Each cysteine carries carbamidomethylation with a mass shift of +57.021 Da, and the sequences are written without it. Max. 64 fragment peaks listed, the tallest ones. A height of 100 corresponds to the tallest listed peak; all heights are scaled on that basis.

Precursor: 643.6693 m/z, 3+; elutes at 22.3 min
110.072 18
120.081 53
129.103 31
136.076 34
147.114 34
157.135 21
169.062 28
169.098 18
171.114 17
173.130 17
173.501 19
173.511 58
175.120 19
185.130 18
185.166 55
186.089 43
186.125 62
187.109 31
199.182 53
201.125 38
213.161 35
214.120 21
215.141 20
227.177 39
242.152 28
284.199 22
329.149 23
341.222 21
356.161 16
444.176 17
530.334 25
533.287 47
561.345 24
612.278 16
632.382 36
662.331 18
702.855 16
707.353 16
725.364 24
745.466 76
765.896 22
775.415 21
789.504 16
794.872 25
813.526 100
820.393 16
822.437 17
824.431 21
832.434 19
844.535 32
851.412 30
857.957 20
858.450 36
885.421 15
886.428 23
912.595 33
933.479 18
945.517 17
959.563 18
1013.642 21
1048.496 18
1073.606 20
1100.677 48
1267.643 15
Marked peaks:
m/z 175.12: y1 +R
m/z 533.29: y4 +PNF
m/z 662.33: y5 +E
m/z 775.42: y6 +L
m/z 1267.64: y10
m/z 702.86: y11^2 +H
m/z 858.45: y14^2 +TPL
m/z 214.12: b2 +NV
m/z 186.13: a2
m/z 110.07: imm. H
m/z 120.08: imm. F
m/z 136.08: imm. Y
Top hit: NVTPLHYDITLEPNFR, 85%; or something unlisted, 15%
Modified residues: none; Precursor mass error: +3.6 ppm; Cleavages seen: 7 of 15; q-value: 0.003; Measured neutral mass: 1927.986 Da; Termini: one end was not made by the enzyme; Residues the ladder does not order: N1-V2, T3-L5, Y7-T10, P13-F15

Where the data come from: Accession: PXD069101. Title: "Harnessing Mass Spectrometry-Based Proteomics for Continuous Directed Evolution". Sampled organism(s): Saccharomyces cerevisiae. Conditions of this sample: method: nano C18 LC, Orbitrap Fusion DDA, label-free. The peptides result from digestion with trypsin. Spectra were acquired by HCD fragmentation.